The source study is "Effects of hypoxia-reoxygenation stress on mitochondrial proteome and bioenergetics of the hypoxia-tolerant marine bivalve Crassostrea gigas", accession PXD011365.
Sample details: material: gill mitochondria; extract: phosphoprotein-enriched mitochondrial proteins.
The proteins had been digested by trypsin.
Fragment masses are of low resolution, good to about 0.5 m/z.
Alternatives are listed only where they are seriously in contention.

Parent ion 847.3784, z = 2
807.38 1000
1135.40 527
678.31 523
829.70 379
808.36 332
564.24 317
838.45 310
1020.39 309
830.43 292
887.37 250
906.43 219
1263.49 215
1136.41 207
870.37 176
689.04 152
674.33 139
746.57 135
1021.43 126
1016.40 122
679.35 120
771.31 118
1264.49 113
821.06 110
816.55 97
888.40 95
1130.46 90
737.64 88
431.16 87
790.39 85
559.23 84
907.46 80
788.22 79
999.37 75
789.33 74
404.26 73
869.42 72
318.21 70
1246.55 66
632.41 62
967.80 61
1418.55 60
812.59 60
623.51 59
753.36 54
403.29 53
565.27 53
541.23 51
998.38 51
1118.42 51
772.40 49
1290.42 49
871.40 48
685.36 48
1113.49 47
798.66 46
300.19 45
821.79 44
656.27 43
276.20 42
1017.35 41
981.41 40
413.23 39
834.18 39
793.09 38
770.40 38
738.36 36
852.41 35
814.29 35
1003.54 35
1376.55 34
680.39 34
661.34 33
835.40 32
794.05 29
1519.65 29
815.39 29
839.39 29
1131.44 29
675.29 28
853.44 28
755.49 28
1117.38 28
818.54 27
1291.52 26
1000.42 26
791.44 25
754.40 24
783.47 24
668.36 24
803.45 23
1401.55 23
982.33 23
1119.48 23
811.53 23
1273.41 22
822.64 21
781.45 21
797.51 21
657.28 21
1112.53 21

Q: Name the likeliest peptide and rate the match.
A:
1) TTDLQDNVENC(cam)QTR, 99%

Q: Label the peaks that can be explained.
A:
- y2, 276.20
- y3, 404.26
- y4, 564.24
- y5, 678.31
- y6, 807.38
- y7, 906.43
- y8, 1020.39
- y9, 1135.40
- y10, 1263.49
- y11, 1376.55
- y11^2, 689.04
- y12^2, 746.57
- b3, 318.21
- b4, 431.16
- b5, 559.23
- b6, 674.33
- b7, 788.22
- b8, 887.37
- b9, 1016.40
- b10, 1130.46
- b11, 1290.42
- b12, 1418.55
- b13, 1519.65
- y5-NH3, 661.34
- y9-H2O, 1117.38
- y9-NH3, 1118.42
- y10-NH3, 1246.55
- b3-H2O, 300.19
- b4-H2O, 413.23
- b5-H2O, 541.23
- b6-H2O, 656.27
- b7-H2O, 770.40
- b7-NH3, 771.31
- b8-H2O, 869.42
- b8-NH3, 870.37
- b9-H2O, 998.38
- b9-NH3, 999.37
- b10-H2O, 1112.53
- b10-NH3, 1113.49
- b11-NH3, 1273.41
- b12-NH3, 1401.55
- a4, 403.29
- prec-H2O^2, 838.45
- y4 M+1, 565.27
- b6 M+1, 675.29
- y5 M+1, 679.35
- b7-NH3 M+1, 772.40
- y6 M+1, 808.36
- b8-NH3 M+1, 871.40
- y7 M+1, 907.46
- b9-NH3 M+1, 1000.42
- b9 M+1, 1017.35
- y8 M+1, 1021.43
- y9-NH3 M+1, 1119.48
- b10 M+1, 1131.44
- y9 M+1, 1136.41
- y10 M+1, 1264.49
- b11 M+1, 1291.52

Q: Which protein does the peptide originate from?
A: Transmembrane and coiled-coil domains protein 1 (A0A8W8N8B8), residues 434 to 447 (not unique: other genes encoding it, 2).